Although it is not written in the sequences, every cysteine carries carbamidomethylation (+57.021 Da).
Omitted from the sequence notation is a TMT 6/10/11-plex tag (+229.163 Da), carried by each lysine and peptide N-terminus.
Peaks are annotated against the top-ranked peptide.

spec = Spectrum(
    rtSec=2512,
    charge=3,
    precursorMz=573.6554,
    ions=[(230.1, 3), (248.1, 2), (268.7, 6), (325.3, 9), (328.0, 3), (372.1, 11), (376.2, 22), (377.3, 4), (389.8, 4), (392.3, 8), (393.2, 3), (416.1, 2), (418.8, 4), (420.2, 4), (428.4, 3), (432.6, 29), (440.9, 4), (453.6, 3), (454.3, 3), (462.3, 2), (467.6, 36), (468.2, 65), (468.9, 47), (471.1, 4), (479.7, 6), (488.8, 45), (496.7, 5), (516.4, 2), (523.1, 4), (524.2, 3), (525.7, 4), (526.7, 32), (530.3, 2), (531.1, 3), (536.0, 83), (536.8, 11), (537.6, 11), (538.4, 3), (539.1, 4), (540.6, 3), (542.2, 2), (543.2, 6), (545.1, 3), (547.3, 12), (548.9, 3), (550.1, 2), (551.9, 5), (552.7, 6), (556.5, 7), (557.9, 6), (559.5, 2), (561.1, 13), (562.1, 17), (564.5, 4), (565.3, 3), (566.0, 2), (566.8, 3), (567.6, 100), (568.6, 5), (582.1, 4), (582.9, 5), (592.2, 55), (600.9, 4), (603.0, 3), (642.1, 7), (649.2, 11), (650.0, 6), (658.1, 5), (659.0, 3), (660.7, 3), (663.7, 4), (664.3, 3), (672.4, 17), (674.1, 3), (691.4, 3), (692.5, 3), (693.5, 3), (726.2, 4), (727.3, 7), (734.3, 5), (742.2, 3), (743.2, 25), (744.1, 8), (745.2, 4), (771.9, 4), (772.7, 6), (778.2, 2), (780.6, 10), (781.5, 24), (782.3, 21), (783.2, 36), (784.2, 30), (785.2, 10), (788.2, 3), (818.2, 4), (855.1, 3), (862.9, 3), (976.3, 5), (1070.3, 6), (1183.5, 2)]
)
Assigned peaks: y1+ +K (376.2) | y3+ +LC (649.2) | y3++ (325.3) | y4+ +E (778.2) | y6+ +PT (976.3) | y6++ (488.8) | b3+ +QGQ (543.2) | b4+ +V (642.1) | b5+ +T (743.2) | b5++ (372.1) | b8+ +PTE (1070.3) | b9+ +L (1183.5) | b9++ (592.2) | b8-H2O++ (526.7) | y2+ or b8++ (536.0) | b10++ or y10-H2O++ (672.4) | precursor-H2O+++ (567.6) | y1+ iso1 (377.3) | y3+ iso1 (650.0) | b5+ iso1 (744.1)
Top hit: QGQVTPTELCK
Confidence in the match: 99%
PTMs: only the fixed ones; Chemical formula: C68[13C]8H129N17[15N]2O23S; Calculated mass: 1717.9439 Da; Mass error: +0.3 ppm; Share of listed intensity explained: 43%; Cleavages seen: 7 of 10; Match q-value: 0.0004; Protein match: Glutamyl-tRNA(Gln) amidotransferase subunit A, mitochondrial (Qrsl1, Q9CZN8); Residues: 15-25; Species: Mus musculus

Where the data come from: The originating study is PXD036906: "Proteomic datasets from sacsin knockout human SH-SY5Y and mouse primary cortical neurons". Material from Mus musculus was analysed. The digest was prepared with trypsin. Fragmentation technique: CID. Fragment tolerance: 0.5 m/z.